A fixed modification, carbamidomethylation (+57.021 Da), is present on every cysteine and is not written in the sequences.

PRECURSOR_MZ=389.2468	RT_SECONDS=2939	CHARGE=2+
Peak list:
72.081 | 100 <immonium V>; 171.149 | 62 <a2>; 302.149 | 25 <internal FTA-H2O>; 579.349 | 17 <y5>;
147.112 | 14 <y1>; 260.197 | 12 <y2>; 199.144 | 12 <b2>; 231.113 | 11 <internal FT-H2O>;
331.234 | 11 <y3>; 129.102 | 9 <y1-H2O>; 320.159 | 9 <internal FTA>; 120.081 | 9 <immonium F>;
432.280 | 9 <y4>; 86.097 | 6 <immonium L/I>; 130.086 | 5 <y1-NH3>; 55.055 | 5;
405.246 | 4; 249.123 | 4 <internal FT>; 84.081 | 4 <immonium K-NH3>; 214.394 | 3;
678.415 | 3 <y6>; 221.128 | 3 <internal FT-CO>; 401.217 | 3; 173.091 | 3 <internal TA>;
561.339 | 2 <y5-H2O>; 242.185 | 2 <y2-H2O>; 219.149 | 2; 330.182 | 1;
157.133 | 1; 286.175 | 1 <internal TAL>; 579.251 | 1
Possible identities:
  VVFTALK (very strong, 99%)
Mods: none
Chemical formula: C38H64N8O9
Precursor error: -0.7 ppm
Bond coverage: 6 of 6
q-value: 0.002

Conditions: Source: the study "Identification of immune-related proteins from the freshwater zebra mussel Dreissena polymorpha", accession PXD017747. Species of origin: Dreissena polymorpha. Protein cleavage by trypsin. Acquisition was done on Q Exactive HF.